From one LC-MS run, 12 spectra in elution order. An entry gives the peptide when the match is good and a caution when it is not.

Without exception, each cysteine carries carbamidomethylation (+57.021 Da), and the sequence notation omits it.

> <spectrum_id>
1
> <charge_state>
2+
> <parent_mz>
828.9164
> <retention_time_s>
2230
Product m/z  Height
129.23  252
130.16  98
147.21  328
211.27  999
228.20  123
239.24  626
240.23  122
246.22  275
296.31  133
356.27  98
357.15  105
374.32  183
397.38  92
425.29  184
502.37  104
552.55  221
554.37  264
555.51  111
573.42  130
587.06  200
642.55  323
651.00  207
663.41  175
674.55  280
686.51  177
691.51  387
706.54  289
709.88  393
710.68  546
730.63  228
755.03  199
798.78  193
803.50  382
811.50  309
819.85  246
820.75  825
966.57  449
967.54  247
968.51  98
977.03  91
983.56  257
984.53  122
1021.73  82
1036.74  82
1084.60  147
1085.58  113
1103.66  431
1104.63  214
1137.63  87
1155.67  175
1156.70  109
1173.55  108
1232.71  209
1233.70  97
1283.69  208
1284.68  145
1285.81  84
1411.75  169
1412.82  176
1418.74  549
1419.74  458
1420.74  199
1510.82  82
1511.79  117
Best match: [+26.0157]-IVGEEHYETAQQVK, moderate
What each peak is:
m/z 129.23: y1-H2O
m/z 147.21: y1
m/z 211.27: a2
m/z 228.20: y2-H2O
m/z 239.24: b2
m/z 246.22: y2
m/z 296.31: b3
m/z 356.27: y3-H2O
m/z 374.32: y3
m/z 397.38: a4
m/z 425.29: b4
m/z 502.37: y4
m/z 552.55: y9²⁺
m/z 554.37: b5
m/z 555.51: b5 isotope
m/z 573.42: y5
m/z 642.55: b11²⁺
m/z 663.41: a6
m/z 674.55: y6
m/z 691.51: b6
m/z 706.54: b12²⁺
m/z 709.88: y12²⁺
m/z 803.50: y7
m/z 819.85: precursor-H2O²⁺
m/z 966.57: y8
m/z 967.54: y8 isotope
m/z 983.56: b8
m/z 984.53: b8 isotope
m/z 1084.60: b9
m/z 1103.66: y9
m/z 1104.63: y9 isotope
m/z 1137.63: b10-H2O
m/z 1155.67: b10
m/z 1156.70: b10 isotope
m/z 1232.71: y10
m/z 1233.70: y10 isotope
m/z 1283.69: b11
m/z 1284.68: b11 isotope
m/z 1411.75: b12
m/z 1412.82: b12 isotope
m/z 1418.74: y12
m/z 1419.74: y12 isotope
m/z 1510.82: b13

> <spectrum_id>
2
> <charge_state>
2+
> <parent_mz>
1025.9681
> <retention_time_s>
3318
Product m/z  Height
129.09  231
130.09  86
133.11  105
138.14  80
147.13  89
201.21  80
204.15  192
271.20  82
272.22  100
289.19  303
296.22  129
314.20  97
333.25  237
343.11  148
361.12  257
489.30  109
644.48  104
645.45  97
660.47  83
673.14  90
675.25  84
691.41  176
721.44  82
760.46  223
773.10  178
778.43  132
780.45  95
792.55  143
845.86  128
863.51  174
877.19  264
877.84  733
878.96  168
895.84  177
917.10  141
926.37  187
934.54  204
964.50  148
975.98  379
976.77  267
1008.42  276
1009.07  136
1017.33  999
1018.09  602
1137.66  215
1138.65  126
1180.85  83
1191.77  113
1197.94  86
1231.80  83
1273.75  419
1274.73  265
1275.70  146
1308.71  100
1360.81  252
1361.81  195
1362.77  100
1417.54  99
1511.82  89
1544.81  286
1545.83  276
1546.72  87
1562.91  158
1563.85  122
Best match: EACKW[+15.9949]SPELAAACEVWK, strong
Molecular formula: C90H135N23O28S2; Order taken from the database: E1-A2, P7-L9, C13-W16
What each peak is:
m/z 147.13: y1
m/z 201.21: b2
m/z 333.25: y2 or a3
m/z 343.11: b3-H2O
m/z 361.12: b3
m/z 489.30: b4
m/z 691.41: b5
m/z 721.44: y5
m/z 760.46: b6-H2O
m/z 778.43: b6
m/z 792.55: y6
m/z 863.51: y7
m/z 934.54: y8
m/z 1017.33: precursor-H2O²⁺
m/z 1273.75: y11
m/z 1274.73: y11 isotope
m/z 1360.81: y12
m/z 1361.81: y12 isotope
m/z 1544.81: y13-H2O
m/z 1562.91: y13
m/z 1563.85: y13 isotope

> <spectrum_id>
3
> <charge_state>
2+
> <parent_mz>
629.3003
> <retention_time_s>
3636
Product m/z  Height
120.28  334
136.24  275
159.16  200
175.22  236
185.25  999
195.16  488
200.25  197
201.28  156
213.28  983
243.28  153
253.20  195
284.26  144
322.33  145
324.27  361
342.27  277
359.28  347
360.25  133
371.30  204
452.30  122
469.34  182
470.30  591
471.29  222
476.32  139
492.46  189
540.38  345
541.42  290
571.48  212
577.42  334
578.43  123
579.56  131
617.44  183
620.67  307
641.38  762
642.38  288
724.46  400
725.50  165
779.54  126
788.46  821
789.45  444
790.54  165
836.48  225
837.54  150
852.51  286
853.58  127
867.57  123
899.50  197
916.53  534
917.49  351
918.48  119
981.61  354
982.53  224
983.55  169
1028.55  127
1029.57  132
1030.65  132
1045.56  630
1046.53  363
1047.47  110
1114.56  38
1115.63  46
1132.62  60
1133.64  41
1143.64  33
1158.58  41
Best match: [+26.0157]-VSEQFTAM[+15.9949]FR, strong
Order taken from the database: none
What each peak is:
m/z 120.28: imm F
m/z 175.22: y1
m/z 185.25: a2
m/z 195.16: b2-H2O
m/z 213.28: b2
m/z 322.33: y2
m/z 324.27: b3-H2O
m/z 342.27: b3
m/z 452.30: b4-H2O or y3-NH3
m/z 469.34: y3
m/z 470.30: b4
m/z 471.29: b4 isotope
m/z 540.38: y4
m/z 617.44: b5
m/z 620.67: precursor-H2O²⁺
m/z 641.38: y5
m/z 642.38: y5 isotope
m/z 788.46: y6
m/z 899.50: y7-NH3
m/z 916.53: y7
m/z 917.49: y7 isotope
m/z 1028.55: y8-NH3
m/z 1045.56: y8
m/z 1046.53: y8 isotope
m/z 1114.56: y9-H2O
m/z 1115.63: y9-NH3
m/z 1132.62: y9
m/z 1133.64: y9 isotope

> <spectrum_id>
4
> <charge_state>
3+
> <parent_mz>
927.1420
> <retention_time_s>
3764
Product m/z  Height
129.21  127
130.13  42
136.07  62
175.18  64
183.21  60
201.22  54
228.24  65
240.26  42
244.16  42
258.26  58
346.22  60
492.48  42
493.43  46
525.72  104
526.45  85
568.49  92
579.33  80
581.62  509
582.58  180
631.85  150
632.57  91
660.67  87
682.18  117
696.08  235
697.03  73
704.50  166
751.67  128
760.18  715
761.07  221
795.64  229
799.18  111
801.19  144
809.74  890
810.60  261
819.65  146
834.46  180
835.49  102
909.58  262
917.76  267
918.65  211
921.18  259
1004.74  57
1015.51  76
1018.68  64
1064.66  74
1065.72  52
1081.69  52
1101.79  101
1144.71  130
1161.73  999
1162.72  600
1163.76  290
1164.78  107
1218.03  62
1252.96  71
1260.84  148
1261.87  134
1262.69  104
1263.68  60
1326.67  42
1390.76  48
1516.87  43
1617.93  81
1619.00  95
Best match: KESSFYGGHGIVGAQVPLGCGIAFAQK via the M+1 peak, very strong
Molecular formula: C125H192N34O36S; Order taken from the database: K1-S3, S4-F5, Y6-G10, I11-V12, L18-A23, A25-K27
What each peak is:
m/z 129.21: y1-H2O
m/z 136.07: imm Y
m/z 240.26: b2-H2O
m/z 346.22: y3
m/z 493.43: y4
m/z 525.72: b10²⁺
m/z 579.33: b5
m/z 581.62: y11²⁺
m/z 631.85: b12²⁺
m/z 660.67: b13²⁺
m/z 696.08: b14²⁺
m/z 760.18: b15²⁺
m/z 809.74: b16²⁺
m/z 921.18: precursor-H2O³⁺
m/z 1064.66: y10
m/z 1065.72: y10 isotope
m/z 1144.71: y11-NH3
m/z 1161.73: y11
m/z 1162.72: y11 isotope
m/z 1218.03: y24²⁺
m/z 1260.84: y12
m/z 1261.87: y12 isotope
m/z 1390.76: b14
m/z 1516.87: y15
m/z 1617.93: b16
m/z 1619.00: b16 isotope

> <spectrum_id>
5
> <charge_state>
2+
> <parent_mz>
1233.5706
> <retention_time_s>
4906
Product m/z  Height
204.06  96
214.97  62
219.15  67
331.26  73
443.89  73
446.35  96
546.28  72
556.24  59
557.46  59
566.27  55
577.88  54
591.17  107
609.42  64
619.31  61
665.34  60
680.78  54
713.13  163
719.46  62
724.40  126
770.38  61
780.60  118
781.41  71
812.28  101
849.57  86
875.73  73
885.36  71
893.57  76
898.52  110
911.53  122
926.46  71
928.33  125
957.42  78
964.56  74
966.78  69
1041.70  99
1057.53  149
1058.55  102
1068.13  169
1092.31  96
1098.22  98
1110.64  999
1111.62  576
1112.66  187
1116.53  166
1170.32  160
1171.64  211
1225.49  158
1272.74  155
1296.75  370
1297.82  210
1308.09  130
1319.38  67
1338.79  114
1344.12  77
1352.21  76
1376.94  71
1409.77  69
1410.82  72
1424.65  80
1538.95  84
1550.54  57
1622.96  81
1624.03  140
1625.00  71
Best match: TGYTGEDGFEISVPDEH[+15.9949]AVDLAK, very weak
What each peak is:
m/z 331.26: y3
m/z 446.35: y4
m/z 609.42: b6
m/z 724.40: b7
m/z 781.41: b8
m/z 898.52: y8
m/z 928.33: b9
m/z 1057.53: b10
m/z 1058.55: b10 isotope
m/z 1110.64: y10
m/z 1111.62: y10 isotope
m/z 1296.75: y12
m/z 1297.82: y12 isotope
m/z 1338.79: b13-H2O
m/z 1409.77: y13
m/z 1410.82: y13 isotope
m/z 1538.95: y14

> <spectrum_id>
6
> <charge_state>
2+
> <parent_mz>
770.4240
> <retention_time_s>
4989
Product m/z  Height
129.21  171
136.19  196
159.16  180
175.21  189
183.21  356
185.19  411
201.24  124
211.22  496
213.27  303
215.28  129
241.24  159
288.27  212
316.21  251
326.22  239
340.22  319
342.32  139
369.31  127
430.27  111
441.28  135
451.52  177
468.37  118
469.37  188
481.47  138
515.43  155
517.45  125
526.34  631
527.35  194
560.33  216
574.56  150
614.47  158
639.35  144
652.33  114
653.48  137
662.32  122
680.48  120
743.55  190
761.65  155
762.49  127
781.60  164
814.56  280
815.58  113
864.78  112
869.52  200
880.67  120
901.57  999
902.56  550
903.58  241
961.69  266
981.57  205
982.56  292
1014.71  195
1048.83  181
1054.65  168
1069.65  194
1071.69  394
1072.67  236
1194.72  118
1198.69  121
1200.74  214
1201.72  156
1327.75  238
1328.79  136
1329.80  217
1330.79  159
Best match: [+26.0157]-LAEEGISAEVINLR, strong
Order taken from the database: L1-A2, I11-N12
What each peak is:
m/z 175.21: y1
m/z 183.21: a2
m/z 211.22: b2
m/z 288.27: y2
m/z 340.22: b3
m/z 441.28: a4
m/z 451.52: y8²⁺
m/z 469.37: b4
m/z 515.43: y4
m/z 526.34: b5
m/z 527.35: b5 isotope
m/z 614.47: y5
m/z 639.35: b6
m/z 743.55: y6
m/z 761.65: precursor-H2O²⁺
m/z 814.56: y7
m/z 815.58: y7 isotope
m/z 901.57: y8
m/z 902.56: y8 isotope
m/z 1014.71: y9
m/z 1054.65: y10-NH3
m/z 1071.69: y10
m/z 1072.67: y10 isotope
m/z 1200.74: y11
m/z 1201.72: y11 isotope
m/z 1329.80: y12
m/z 1330.79: y12 isotope

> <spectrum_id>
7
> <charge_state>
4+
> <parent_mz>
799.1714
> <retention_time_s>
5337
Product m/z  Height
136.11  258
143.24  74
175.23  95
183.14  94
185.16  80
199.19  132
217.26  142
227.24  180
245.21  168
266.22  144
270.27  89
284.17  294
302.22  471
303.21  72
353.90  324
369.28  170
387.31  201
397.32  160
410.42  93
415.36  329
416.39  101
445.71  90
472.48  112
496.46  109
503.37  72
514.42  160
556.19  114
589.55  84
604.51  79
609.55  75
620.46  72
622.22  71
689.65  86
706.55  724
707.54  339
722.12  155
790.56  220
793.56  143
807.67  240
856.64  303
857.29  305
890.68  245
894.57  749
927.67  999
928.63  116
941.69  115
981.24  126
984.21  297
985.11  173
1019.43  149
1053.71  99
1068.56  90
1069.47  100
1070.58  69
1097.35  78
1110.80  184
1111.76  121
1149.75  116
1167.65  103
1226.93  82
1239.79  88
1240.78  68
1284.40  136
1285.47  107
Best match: [+42.0106]-TTGIVLDSGDGVSHTVPIYEGYALPHAILR, strong
Molecular formula: C144H225N37O45; Order taken from the database: T1-T2, L6-D7, S8-D10, S13-T15, V16-Y19, P25-H26, A27-L29
What each peak is:
m/z 136.11: imm Y
m/z 175.23: y1
m/z 217.26: a2
m/z 227.24: b2-H2O
m/z 245.21: b2
m/z 270.27: y2-H2O
m/z 284.17: b3-H2O
m/z 302.22: b3
m/z 353.90: y6²⁺
m/z 387.31: a4
m/z 397.32: b4-H2O
m/z 410.42: y7²⁺
m/z 415.36: b4
m/z 416.39: b4 isotope
m/z 472.48: y4
m/z 496.46: b5-H2O
m/z 514.42: b5
m/z 556.19: y10²⁺
m/z 620.46: y11²⁺
m/z 706.55: y6
m/z 707.54: y6 isotope
m/z 856.64: y15²⁺
m/z 890.68: y8
m/z 894.57: y25³⁺
m/z 984.21: y28³⁺
m/z 1019.43: y18²⁺
m/z 1053.71: y9
m/z 1068.56: y19²⁺
m/z 1097.35: y20²⁺
m/z 1110.80: y10
m/z 1111.76: y10 isotope
m/z 1226.93: y23²⁺
m/z 1239.79: y11
m/z 1240.78: y11 isotope
m/z 1284.40: y24²⁺ or b25-H2O²⁺

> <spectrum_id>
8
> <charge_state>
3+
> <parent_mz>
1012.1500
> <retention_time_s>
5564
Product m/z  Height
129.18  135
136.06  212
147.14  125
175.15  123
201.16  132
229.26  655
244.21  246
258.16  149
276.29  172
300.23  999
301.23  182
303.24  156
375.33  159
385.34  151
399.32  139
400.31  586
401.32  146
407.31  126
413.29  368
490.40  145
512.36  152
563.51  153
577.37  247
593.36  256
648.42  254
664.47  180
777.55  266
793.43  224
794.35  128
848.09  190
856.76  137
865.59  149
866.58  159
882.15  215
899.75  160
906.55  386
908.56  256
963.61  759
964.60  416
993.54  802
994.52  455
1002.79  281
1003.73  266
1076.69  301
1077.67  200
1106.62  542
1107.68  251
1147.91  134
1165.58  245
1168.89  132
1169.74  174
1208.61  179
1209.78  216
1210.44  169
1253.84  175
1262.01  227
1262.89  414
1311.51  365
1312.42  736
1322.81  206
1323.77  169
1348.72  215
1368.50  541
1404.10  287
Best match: NNAIVCNIGHFDN[+0.9840]EIDMLGLETYPGVK, weak or NNAIVCN[+0.9840]IGHFDNEIDMLGLETYPGVK, very weak
Too few site-determining ions to place the modification firmly.
What each peak is, taking the likeliest candidate:
m/z 129.18: y1-H2O
m/z 136.06: imm Y
m/z 147.14: y1
m/z 201.16: a2
m/z 229.26: b2
m/z 300.23: b3
m/z 303.24: y3
m/z 385.34: a4
m/z 400.31: y4
m/z 401.32: y4 isotope
m/z 413.29: b4
m/z 512.36: b5
m/z 563.51: y5
m/z 664.47: y6
m/z 793.43: y7
m/z 794.35: y7 isotope
m/z 848.09: b15-H2O²⁺
m/z 906.55: y8
m/z 963.61: y9
m/z 964.60: y9 isotope
m/z 1076.69: y10
m/z 1077.67: y10 isotope
m/z 1311.51: y23²⁺
m/z 1322.81: y12
m/z 1323.77: y12 isotope
m/z 1368.50: y24²⁺
m/z 1404.10: y25²⁺

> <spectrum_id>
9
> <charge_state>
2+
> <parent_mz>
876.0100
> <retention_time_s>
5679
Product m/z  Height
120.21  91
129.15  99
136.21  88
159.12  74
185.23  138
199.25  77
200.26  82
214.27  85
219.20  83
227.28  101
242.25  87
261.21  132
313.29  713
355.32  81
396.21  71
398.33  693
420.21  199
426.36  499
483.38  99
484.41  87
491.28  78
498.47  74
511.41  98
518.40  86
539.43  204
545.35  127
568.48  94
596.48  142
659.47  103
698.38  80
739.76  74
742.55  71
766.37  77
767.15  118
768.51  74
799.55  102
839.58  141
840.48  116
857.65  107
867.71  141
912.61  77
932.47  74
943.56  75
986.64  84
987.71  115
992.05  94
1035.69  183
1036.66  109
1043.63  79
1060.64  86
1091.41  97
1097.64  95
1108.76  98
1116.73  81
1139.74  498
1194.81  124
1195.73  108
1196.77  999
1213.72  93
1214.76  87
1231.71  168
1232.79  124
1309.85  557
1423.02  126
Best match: IAQIIGP[+15.9949]VLDVAFPPGK, moderate
What each peak is:
m/z 120.21: imm F
m/z 129.15: y1-H2O
m/z 185.23: b2
m/z 313.29: b3
m/z 398.33: y4
m/z 426.36: b4
m/z 511.41: a5
m/z 539.43: b5
m/z 545.35: y5
m/z 568.48: a6
m/z 596.48: b6
m/z 698.38: y7-NH3
m/z 943.56: y9
m/z 1194.81: y12-H2O

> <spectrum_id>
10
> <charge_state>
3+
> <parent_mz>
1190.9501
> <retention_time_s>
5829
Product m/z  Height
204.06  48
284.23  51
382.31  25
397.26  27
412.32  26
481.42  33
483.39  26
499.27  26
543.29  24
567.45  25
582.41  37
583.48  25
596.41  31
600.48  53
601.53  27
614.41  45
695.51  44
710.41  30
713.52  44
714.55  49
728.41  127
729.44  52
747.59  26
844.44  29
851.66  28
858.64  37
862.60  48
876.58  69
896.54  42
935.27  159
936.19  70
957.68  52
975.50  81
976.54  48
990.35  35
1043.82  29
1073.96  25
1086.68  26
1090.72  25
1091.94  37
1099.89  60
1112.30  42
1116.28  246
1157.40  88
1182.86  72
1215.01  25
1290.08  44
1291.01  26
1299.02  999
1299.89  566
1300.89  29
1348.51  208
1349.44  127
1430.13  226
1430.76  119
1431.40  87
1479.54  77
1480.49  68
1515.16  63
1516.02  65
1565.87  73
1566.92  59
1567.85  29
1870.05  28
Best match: ITSIQAVYVPADDLTDPAPATTFAHLDATTVLSR, strong
Molecular formula: C159H252N40O53; Order taken from the database: I1-Q5, V9-D12, L14-D16, P17-T21, T22-L26, A28-R34
What each peak is:
m/z 284.23: b3-H2O
m/z 397.26: b4-H2O
m/z 543.29: b5
m/z 596.41: b6-H2O
m/z 614.41: b6
m/z 713.52: b7
m/z 747.59: y7
m/z 844.44: y8-H2O
m/z 862.60: y8
m/z 876.58: b8
m/z 935.27: y18²⁺
m/z 975.50: y9 or b9
m/z 1099.89: y21²⁺
m/z 1157.40: y22²⁺
m/z 1299.02: y25²⁺ or b25²⁺
m/z 1348.51: y26²⁺
m/z 1430.13: y27²⁺
m/z 1431.40: y13
m/z 1479.54: y28²⁺

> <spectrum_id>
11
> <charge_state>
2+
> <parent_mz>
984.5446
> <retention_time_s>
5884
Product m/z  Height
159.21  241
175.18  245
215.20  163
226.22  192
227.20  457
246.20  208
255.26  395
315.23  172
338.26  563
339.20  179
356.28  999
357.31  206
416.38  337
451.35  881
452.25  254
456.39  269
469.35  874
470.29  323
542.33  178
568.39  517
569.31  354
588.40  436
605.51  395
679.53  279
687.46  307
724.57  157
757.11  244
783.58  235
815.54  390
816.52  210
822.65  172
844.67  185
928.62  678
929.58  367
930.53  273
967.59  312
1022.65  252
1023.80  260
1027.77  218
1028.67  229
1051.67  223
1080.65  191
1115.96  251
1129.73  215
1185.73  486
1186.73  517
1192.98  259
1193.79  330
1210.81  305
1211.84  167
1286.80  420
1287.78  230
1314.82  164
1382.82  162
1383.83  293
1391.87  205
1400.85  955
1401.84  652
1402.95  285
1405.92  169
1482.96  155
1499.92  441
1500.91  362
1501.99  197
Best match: [+26.0157]-EVTIVNTGTVLQVGDGIAR, strong
Order taken from the database: E1-V2, G8-T9, G14-D15, G16-I17
What each peak is:
m/z 175.18: y1
m/z 227.20: a2
m/z 246.20: y2
m/z 255.26: b2
m/z 338.26: b3-H2O
m/z 356.28: b3
m/z 357.31: b3 isotope
m/z 416.38: y4
m/z 451.35: b4-H2O
m/z 452.25: b4-H2O isotope
m/z 469.35: b4
m/z 470.29: b4 isotope
m/z 568.39: b5
m/z 588.40: y6
m/z 687.46: y7
m/z 783.58: b7
m/z 815.54: y8
m/z 816.52: y8 isotope
m/z 822.65: b8-H2O
m/z 928.62: y9
m/z 929.58: y9 isotope
m/z 1022.65: b10-H2O
m/z 1027.77: y10
m/z 1185.73: y12
m/z 1286.80: y13
m/z 1287.78: y13 isotope
m/z 1382.82: y14-H2O
m/z 1383.83: y14-NH3
m/z 1400.85: y14
m/z 1401.84: y14 isotope
m/z 1482.96: y15-NH3
m/z 1499.92: y15
m/z 1500.91: y15 isotope

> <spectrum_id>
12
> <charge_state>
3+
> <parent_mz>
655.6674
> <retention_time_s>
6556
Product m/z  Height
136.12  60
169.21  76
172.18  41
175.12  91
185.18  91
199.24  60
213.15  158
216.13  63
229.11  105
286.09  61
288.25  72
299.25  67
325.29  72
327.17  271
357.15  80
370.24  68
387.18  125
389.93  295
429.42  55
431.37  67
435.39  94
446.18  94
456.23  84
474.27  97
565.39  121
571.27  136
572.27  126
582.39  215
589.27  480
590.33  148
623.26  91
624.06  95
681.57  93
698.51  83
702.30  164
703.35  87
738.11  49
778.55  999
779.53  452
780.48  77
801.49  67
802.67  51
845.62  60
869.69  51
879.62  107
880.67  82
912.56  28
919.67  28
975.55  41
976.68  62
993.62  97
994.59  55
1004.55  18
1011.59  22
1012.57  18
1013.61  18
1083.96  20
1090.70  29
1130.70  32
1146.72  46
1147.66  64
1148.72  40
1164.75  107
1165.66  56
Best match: [+26.0157]-EGNFDLVGNNTPVFFIR, strong
Order taken from the database: E1-G2, G8-N9
What each peak is:
m/z 175.12: y1
m/z 185.18: a2
m/z 213.15: b2
m/z 288.25: y2
m/z 299.25: a3
m/z 327.17: b3
m/z 389.93: y6²⁺
m/z 435.39: y3
m/z 456.23: b4-H2O
m/z 474.27: b4
m/z 565.39: y4-NH3
m/z 571.27: b5-H2O
m/z 582.39: y4
m/z 589.27: b5
m/z 590.33: b5 isotope
m/z 681.57: y5
m/z 702.30: b6
m/z 703.35: b6 isotope
m/z 778.55: y6
m/z 779.53: y6 isotope
m/z 801.49: b7
m/z 879.62: y7
m/z 993.62: y8
m/z 994.59: y8 isotope
m/z 1146.72: y10-H2O
m/z 1147.66: y10-NH3
m/z 1148.72: y10-NH3 isotope
m/z 1164.75: y10
m/z 1165.66: y10 isotope

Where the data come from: Source species: Arabidopsis thaliana. Affinity purification-mass spectrometry was used to identify proteins interacting with the Arabidopsis histone H3K4 methyltransferase SDG2 and the COMPASS-like subunit S2Lb. Immunoprecipitates from myc-SDG2 and S2Lb-GFP expressing seedlings were compared with wild-type seedling controls across biological replicates. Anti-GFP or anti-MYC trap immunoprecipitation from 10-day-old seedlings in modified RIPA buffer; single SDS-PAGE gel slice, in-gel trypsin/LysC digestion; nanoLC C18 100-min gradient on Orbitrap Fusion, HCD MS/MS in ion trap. Recorded for this sample: material: seedlings; time: 10 days old. Digested with trypsin. MS used: Orbitrap Fusion. Fragment masses are of low resolution, good to about 0.5 m/z.